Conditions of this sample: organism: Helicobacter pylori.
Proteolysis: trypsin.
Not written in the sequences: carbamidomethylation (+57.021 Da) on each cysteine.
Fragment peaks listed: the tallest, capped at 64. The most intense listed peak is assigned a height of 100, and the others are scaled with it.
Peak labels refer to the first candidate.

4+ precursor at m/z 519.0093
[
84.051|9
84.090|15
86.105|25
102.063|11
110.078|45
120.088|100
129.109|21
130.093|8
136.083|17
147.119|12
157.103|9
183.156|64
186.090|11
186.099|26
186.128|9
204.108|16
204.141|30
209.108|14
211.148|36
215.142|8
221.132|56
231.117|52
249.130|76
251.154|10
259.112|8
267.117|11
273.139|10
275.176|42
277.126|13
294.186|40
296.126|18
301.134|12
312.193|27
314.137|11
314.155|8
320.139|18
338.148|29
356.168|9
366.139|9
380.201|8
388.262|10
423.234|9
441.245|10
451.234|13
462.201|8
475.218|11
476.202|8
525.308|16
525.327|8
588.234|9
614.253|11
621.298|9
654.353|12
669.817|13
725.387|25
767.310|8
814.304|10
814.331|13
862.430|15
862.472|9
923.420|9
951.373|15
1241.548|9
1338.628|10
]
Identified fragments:
249.130	a2
275.176	y3
204.141	y2
338.148	internal HAE
312.193	internal PLT
725.387	y7
296.126	internal PSE-H2O
320.139	internal HAE-H2O
525.308	y5
451.234	internal AEHL
277.126	b2
669.817	y12^2+
654.353	y6
314.137	internal PSE
614.253	internal PSEYH
388.262	y4
1338.628	y12
423.234	y8-NH3^2+
621.298	y11^2+
356.168	b3-H2O
1241.548	y11
862.472	y8
259.112	b2-H2O
Candidates:
1. EFPLTFPSEYHAEHLAGK: confident
Theoretical neutral mass: 2072.0003 Da; Mass error: +3.7 ppm; Backbone bonds with an ion: 10 of 17; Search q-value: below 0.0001; Species: Helicobacter pylori; Neutral mass: 2072.008 Da